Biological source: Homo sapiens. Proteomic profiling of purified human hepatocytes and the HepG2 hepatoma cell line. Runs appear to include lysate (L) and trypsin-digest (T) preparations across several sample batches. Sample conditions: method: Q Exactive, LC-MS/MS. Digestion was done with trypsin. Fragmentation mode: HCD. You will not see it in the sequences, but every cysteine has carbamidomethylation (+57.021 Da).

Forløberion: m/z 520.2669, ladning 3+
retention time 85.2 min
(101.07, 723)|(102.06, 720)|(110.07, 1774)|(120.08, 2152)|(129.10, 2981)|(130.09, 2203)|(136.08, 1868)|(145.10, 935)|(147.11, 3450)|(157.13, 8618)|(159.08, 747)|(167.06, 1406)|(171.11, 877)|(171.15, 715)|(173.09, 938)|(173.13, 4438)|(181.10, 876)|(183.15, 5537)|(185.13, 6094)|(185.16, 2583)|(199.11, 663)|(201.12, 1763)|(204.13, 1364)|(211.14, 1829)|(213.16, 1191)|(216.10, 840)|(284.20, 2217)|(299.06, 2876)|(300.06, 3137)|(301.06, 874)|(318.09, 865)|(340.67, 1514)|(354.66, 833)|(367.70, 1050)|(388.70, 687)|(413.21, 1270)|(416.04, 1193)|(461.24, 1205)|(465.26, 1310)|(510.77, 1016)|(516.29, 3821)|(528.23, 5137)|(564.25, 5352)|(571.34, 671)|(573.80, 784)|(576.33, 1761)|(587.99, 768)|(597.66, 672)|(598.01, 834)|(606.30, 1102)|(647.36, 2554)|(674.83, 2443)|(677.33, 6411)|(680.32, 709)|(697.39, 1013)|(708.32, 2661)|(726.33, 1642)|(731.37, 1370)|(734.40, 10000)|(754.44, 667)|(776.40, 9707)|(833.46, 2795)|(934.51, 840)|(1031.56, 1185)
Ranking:
- PLSDDPTVSASRWK | 99%
Modified residues: none
Precursor mass error: +0.1 ppm
Share of listed intensity explained: 39%
Backbone bonds with an ion: 10 of 13
From protein: Proteasome assembly chaperone 2 (PSMG2, Q969U7)
Protein's organism: Homo sapiens
Order not shown by the fragments: S3-D4, S11-W13
Labelled peaks: y1-18 = 129.10, y1-17 = 130.09, y1 = 147.11, a2 = 183.15, b2 = 211.14, int SDD = 318.09, y6^2 = 367.70, b4 = 413.21, y9^2 = 516.29, b5 = 528.23, y10^2 = 573.80, y4 = 576.33, y5 = 647.36, y12^2 = 674.83, b7-18 = 708.32, b7 = 726.33, y13^2 = 731.37, y6 = 734.40, y7 = 833.46, y8 = 934.51, y9 = 1031.56